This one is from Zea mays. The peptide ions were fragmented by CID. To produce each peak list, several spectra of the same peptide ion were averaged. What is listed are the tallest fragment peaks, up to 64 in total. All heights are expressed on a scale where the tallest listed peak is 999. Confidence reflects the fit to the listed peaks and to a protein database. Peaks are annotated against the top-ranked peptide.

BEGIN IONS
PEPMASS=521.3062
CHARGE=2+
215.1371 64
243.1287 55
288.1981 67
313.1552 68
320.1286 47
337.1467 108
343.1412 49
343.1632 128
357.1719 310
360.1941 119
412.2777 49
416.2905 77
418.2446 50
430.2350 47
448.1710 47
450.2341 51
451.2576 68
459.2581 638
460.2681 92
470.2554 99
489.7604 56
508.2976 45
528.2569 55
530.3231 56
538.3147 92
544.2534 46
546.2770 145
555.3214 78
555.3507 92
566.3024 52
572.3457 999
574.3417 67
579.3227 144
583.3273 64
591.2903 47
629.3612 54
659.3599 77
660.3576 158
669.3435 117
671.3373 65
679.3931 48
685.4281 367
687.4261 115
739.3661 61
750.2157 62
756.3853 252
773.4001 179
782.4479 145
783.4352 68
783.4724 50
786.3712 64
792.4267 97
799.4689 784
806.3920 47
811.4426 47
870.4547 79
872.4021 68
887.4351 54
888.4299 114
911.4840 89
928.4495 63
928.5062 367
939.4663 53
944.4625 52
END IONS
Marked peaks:
360.1941 → y3
459.2581 → y4
572.3457 → y5
685.4281 → y6
799.4689 → y7
928.5062 → y8
243.1287 → b2
357.1719 → b3
470.2554 → b4
583.3273 → b5
343.1632 → y3-NH3
555.3214 → y5-NH3
782.4479 → y7-NH3
911.4840 → y8-NH3
566.3024 → b5-NH3
215.1371 → a2
555.3507 → a5
460.2681 → y4 isotope
ID: LENLLVQGR
ID confidence: 99%
Mods: none; Molecular formula: C45H80N14O14; Share of listed intensity explained: 56%; Bonds covered: 6 of 8; Residues whose order the peaks leave open: Q7-R9